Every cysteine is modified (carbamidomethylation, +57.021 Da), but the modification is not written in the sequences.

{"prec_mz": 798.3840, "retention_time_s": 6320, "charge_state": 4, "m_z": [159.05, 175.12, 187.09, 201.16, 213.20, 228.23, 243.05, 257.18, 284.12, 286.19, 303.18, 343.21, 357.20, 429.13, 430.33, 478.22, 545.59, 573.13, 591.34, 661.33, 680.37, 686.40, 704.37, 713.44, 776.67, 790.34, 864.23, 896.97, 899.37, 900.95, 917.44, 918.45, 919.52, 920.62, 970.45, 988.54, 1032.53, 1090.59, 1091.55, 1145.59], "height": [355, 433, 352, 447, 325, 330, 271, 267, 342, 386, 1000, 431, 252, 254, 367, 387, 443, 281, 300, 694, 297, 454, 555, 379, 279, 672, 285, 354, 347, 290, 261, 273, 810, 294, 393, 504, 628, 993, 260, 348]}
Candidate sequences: {"TLAM(+15.99)SAIVGGALGDEAGQQMQLLEEGWDQR": "high, 90%"}
Mods: oxidation on M4; Molecular formula: C134H216N38O48S2; Share of listed intensity explained: 48%; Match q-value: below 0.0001; Order taken from the database: T1-A3, M4-A6, V8-G10, L12-Q21, G26-D28
Annotation:
ion	m/z
y2+	303.18
y7+	919.52
y5+	661.33
y6+	790.34
y8+	1032.53
b7+	704.37
b11+	988.54
b7-H2O+	686.40
y1+	175.12
b3+	286.19
imm(W)	159.05
a2+	187.09
y9+	1145.59
b6+	591.34
y7+ M+1	920.62
b10+	917.44

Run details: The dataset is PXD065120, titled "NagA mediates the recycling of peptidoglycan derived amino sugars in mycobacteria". Species sampled: Mycolicibacterium smegmatis. The enzyme used for digestion was trypsin. Tandem mass spectra were obtained on Orbitrap Fusion. Fragment m/z values are accurate only to about 0.5.